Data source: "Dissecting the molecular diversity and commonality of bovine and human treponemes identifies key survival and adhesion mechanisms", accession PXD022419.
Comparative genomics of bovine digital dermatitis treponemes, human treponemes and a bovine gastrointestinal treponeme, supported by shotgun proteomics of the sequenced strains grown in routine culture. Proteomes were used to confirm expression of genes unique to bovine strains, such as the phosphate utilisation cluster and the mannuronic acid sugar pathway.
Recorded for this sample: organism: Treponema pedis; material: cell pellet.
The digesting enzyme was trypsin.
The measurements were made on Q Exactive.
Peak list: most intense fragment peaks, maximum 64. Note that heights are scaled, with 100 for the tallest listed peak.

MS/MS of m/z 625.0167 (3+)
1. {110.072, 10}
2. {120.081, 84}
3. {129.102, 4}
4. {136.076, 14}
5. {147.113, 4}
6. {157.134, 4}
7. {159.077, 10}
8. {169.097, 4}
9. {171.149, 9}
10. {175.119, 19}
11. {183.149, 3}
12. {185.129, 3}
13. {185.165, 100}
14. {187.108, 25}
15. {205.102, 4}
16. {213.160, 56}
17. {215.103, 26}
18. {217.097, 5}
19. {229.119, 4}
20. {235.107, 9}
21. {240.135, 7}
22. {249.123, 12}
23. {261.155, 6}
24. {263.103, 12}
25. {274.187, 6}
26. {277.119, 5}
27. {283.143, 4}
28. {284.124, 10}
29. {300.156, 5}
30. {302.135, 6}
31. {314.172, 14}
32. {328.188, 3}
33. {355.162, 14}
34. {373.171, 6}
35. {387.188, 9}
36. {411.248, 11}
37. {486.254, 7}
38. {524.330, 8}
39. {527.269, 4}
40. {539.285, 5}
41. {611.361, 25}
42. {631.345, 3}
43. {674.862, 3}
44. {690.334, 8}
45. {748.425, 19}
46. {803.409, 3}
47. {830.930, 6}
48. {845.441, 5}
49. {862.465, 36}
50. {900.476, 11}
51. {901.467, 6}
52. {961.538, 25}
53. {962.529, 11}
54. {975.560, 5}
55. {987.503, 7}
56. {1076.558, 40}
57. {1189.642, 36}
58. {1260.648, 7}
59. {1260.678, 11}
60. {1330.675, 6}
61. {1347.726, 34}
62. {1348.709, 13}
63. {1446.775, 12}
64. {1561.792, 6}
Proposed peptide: IVVDVSALDVNHSLHVR [secure]
Formula: C82H137N25O25
Precursor mass error: +3.5 ppm
Bonds covered: 15 of 16
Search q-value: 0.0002
Source protein: Large ribosomal subunit protein bL25 (rplY, S6A8L3)
Observed mass: 1872.028 Da
Peak assignments:
185.165: a2
213.160: b2
1076.558: y9
862.465: y7
1189.642: y10
1347.726: y12
215.103: internal VD
611.361: y5
187.108: internal VS
961.538: y8
748.425: y6
175.119: y1
314.172: internal VVD
1446.775: y13
1260.678: y11
411.248: y3
110.072: H immonium
284.124: internal DVS-H2O
159.077: internal SA
387.188: internal SALD
524.330: y4
302.135: internal DVS
830.930: y15++
274.187: y2
1561.792: y14
1330.675: y12-NH3
373.171: internal DVSA
300.156: internal ALD
845.441: y7-NH3
169.097: internal VS-H2O
157.134: internal AL-CO
229.119: internal LD
328.188: internal LDV
185.129: internal AL